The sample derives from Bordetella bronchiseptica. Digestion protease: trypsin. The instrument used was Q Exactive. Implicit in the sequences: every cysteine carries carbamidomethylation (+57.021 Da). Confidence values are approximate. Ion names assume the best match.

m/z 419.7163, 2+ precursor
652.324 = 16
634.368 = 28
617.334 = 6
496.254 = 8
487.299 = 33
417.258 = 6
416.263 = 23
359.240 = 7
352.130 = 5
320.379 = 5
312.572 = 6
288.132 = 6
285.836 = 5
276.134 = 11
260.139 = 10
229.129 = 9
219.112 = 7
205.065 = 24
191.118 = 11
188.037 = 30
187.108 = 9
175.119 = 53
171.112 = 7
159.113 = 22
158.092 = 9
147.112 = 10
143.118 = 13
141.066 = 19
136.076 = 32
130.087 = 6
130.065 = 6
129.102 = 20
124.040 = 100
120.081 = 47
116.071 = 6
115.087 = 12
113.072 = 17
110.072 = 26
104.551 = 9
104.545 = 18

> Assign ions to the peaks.
120.081 Imm-F, 141.066 b2-CH4SO, 158.092 y1-NH3, 175.119 y1, 205.065 b2, 229.129 y2-NH3, 276.134 int(FAG), 288.132 b3-CH4SO, 352.130 b3, 359.240 y3, 416.263 y4, 487.299 y5, 634.368 y6

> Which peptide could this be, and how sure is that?
GM(ox)FAGLAR
Estimated confidence: 99%
Alternative assignments: none in contention

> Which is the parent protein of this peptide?
ATP-dependent protease ATPase subunit HslU (hslU, Q7WQZ4), residues 202 to 209.

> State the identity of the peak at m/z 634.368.
m/z 634.368: y6, the last 6 residues (FAGLAR), charge 1+.

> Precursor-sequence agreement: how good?
The calculated m/z is 419.7156, so the error is +1.6 ppm.

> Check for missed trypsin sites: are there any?
No missed sites.